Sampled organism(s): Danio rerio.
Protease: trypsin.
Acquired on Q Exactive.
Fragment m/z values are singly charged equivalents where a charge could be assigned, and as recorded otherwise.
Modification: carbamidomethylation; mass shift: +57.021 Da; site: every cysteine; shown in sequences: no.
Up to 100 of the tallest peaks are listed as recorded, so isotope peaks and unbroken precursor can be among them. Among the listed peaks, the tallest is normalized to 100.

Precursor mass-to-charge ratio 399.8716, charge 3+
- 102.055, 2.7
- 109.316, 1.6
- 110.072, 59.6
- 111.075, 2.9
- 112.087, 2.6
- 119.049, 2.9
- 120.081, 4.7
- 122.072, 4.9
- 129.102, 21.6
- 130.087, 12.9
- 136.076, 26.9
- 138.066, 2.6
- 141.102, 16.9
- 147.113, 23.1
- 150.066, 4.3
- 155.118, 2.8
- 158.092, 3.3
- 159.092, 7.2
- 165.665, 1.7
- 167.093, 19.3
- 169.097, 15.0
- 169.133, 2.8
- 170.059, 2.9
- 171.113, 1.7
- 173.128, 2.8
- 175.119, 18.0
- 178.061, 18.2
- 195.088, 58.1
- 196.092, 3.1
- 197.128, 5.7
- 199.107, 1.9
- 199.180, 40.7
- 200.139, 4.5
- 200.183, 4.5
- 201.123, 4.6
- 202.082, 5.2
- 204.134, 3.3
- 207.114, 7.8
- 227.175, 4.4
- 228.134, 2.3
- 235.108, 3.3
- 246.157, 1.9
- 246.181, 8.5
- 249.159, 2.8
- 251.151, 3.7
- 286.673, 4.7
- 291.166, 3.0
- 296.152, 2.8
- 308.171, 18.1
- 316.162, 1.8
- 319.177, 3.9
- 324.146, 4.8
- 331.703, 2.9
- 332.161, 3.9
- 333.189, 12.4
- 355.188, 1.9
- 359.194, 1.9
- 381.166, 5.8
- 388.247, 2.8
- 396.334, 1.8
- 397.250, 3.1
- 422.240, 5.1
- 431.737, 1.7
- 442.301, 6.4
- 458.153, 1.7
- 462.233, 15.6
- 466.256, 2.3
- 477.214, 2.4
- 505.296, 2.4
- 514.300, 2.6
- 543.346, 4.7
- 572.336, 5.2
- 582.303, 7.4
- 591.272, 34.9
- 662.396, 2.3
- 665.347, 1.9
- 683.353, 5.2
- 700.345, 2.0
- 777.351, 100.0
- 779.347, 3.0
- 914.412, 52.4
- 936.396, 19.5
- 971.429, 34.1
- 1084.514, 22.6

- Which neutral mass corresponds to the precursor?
  1196.593 Da = 3 × (m/z − 1.00728).

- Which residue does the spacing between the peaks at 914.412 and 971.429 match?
  The spacing of 57.017 matches glycine (G), whose residue mass is 57.021.

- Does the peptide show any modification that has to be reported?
  No, there is none to report.

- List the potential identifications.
  LLGHWEESAR
Est. probability: 99%

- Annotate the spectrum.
  y1 175.119, y2 246.157, y3 333.189, y4 462.233, y5 591.272, y6 777.351, y7 914.412, y8 971.429, y9 1084.514, b2 227.175, y1-NH3 158.092, y3-NH3 316.162, y8-H2O(2+) 477.214, a2 199.180, internal GH-CO 167.093, internal LG 171.113, internal GH 195.088, internal HW-CO 296.152, internal LGH 308.171, internal HW 324.146, internal GHW 381.166, immonium E 102.055, immonium H 110.072, immonium R-NH3 112.087, immonium W 159.092, immonium H iso1 111.075, internal GH iso1 196.092, a2 iso1 200.183

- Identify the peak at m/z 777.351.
  The ion y6 gives the peak at m/z 777.351; it corresponds to the last 6 residues (WEESAR), charge 1+.

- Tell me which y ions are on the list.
  y1, y2, y3, y4, y5, y6, y7, y8 and y9.

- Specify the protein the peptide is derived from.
  Hsc70-interacting protein (st13, Q6NX98), residues 197 to 206.